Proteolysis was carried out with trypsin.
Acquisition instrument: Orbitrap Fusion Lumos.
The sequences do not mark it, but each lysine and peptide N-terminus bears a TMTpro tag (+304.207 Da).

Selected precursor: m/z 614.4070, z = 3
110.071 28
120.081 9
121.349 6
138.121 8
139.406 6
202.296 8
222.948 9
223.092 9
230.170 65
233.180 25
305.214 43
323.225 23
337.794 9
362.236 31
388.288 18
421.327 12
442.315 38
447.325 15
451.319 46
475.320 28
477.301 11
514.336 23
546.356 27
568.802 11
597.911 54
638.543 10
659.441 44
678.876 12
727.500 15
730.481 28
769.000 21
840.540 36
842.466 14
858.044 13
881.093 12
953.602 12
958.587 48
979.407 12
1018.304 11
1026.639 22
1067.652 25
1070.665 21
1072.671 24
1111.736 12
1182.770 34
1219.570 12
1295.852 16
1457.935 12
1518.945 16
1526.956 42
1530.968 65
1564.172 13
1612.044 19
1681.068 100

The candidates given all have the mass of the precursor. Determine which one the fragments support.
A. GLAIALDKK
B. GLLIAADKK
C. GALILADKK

Option A: GLAIALDKK. Matched b and y fragment ions: 11 for A, 5 for B and 8 for C.

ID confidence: near certain
Interpreted peaks:
y1 451.319
y2++ 442.315
y4 1111.736
y5 1182.770
y6 1295.852
b1 362.236
b2 475.320
b3 546.356
b4 659.441
b5 730.481
b7 958.587
a2 447.325
whole tag 305.214